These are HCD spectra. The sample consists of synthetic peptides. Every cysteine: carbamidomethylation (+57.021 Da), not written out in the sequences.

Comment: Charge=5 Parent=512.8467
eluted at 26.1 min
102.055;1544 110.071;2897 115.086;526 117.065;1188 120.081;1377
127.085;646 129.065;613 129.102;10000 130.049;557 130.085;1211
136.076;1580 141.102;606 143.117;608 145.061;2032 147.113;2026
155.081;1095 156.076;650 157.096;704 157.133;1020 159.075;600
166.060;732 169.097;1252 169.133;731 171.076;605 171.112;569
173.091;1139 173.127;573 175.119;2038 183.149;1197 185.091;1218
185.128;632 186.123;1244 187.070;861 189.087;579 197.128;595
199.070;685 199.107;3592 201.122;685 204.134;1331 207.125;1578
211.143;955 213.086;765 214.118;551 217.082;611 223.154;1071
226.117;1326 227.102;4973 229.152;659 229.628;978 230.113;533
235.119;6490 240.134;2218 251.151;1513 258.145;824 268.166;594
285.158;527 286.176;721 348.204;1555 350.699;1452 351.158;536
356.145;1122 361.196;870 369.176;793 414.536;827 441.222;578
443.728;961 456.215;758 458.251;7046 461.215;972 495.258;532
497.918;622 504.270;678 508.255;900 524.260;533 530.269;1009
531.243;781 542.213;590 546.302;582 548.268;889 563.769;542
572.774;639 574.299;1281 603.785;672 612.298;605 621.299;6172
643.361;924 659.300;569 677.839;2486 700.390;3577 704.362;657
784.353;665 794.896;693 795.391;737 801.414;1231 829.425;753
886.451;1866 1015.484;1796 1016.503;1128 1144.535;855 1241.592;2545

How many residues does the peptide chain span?
23 residues.

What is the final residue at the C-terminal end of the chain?
R = arginine.

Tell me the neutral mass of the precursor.
Computed: 2559.197 Da. Method: (m/z − 1.00728) × 5.

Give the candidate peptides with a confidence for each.
GSEKEQSPEPHLPEEGEGGKPWR (0.99)

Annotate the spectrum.
102.06 [E immonium], 110.07 [H immonium], 117.07 [a2], 145.06 [b2], 175.12 [y1], 229.63 [y3^2], 285.16 [y4-17^2], 348.20 [int(PHL)], 350.70 [y6^2], 356.15 [int(PEE)], 361.20 [y2], 414.54 [y11^3], 441.22 [y3-17], 443.73 [y8^2], 458.25 [y3], 461.22 [int(PEPH)], 497.92 [y13^3], 508.26 [y9^2], 530.27 [y14^3], 531.24 [b5], 542.21 [int(PEEGE)], 563.77 [y10-18^2], 572.77 [y10^2], 574.30 [int(PEPHL)], 603.79 [b11^2], 612.30 [y11-18^2], 621.30 [y11^2], 643.36 [y5], 659.30 [b6], 677.84 [y12^2], 700.39 [y6], 794.90 [y14^2], 795.39 [y14^2 iso1], 829.43 [y7], 886.45 [y8], 1015.48 [y9], 1144.54 [y10], 1241.59 [y11]